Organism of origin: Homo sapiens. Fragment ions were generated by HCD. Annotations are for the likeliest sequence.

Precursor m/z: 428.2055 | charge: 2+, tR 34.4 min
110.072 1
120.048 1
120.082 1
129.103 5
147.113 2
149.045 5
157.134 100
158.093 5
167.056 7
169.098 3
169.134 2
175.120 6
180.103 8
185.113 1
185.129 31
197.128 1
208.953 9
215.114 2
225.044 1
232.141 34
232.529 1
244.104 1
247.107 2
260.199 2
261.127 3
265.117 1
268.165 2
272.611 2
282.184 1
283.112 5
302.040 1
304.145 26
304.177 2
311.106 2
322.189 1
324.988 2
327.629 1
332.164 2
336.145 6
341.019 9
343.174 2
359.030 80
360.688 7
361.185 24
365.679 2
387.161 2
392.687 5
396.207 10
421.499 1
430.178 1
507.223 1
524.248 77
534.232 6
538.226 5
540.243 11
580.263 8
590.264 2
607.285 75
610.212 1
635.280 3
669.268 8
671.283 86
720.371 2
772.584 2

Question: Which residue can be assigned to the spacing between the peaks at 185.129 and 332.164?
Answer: The separation is 147.035, consistent with methionine (M) with oxidation at residue mass 147.035.

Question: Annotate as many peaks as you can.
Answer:
175.120,y1
232.141,y2
361.185,y3
524.248,y4
671.283,y5
336.145,y5^2
392.687,y6^2
185.129,b2
332.164,b3
158.093,y1-17
215.114,y2-17
343.174,y3-18
507.223,y4-17
607.285,y5-64
304.145,y5-64^2
327.629,y5-17^2
720.371,y6-64
360.688,y6-64^2
268.165,b3-64
157.134,a2
396.207,precursor-64^2
261.127,int. LM[+15.9949]
283.112,int. M[+15.9949]Y-28
311.106,int. M[+15.9949]Y

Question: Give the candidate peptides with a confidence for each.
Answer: ALM[+15.9949]YEGR, probability 99%

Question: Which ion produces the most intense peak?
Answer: m/z 157.134 is identified as a2, representing the first 2 residues (AL), charge 1+, minus CO.